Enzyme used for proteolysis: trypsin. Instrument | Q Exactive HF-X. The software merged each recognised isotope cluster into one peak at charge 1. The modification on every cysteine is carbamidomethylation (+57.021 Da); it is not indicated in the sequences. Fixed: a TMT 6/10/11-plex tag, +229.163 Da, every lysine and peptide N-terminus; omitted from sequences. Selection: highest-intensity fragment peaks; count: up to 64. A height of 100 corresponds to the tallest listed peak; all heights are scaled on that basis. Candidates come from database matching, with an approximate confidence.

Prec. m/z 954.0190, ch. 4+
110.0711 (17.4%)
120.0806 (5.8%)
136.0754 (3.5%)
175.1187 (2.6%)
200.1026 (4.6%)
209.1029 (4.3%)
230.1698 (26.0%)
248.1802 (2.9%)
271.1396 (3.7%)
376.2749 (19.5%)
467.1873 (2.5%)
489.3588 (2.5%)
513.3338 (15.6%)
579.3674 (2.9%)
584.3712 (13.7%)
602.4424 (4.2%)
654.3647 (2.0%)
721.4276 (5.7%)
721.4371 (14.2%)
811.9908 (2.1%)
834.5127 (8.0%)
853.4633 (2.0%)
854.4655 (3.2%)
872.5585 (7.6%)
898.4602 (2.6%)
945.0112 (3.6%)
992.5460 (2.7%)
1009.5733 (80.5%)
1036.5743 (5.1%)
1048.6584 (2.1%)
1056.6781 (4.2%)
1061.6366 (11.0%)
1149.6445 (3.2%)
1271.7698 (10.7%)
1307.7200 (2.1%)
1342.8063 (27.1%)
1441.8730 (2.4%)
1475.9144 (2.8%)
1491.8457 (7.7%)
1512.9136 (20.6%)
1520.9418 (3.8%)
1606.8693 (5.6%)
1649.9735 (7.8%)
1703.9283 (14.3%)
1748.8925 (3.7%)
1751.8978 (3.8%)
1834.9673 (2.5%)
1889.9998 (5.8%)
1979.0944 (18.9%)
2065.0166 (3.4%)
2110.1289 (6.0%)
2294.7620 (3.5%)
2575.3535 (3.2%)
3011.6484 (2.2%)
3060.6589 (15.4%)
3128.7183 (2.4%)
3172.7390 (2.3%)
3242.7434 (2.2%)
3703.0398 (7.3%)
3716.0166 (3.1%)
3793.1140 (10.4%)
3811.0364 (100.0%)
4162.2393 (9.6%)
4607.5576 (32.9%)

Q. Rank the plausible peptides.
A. KVADALTNAVAHVDDMPN(+0.98)ALSALSDLHAHK (prob. 99%)

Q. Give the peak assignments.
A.
y1 +K	376.2749
y2 +H	513.3338
y3 +A	584.3712
y4 +H	721.4276
y5 +L	834.5127
y7 +SD	1036.5743
y8 +L	1149.6445
y10 +SA	1307.7200
y10(2+)	654.3647
y12 +AL	1491.8457
y13 +N(+0.98)	1606.8693
y14 +P	1703.9283
y15 +M	1834.9673
y17 +DD	2065.0166
b4	872.5585
b6 +AL	1056.6781
b7(2+) +T	579.3674
b8 +N	1271.7698
b9 +A	1342.8063
b10 +V	1441.8730
b10(2+)	721.4371
b11 +A	1512.9136
b12 +H	1649.9735
b15 +VDD	1979.0944
b16 +M	2110.1289
b21-H2O	2575.3535
internal HVDD	467.1873
H immonium	110.0711
intact tag	230.1698

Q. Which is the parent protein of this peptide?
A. Hemoglobin subunit alpha (HBA1, P69905), residues 62 to 91.

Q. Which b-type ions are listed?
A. b4, b6, b7, b8, b9, b10, b11, b12, b15 and b16.

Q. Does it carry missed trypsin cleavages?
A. After K1; 1 in total.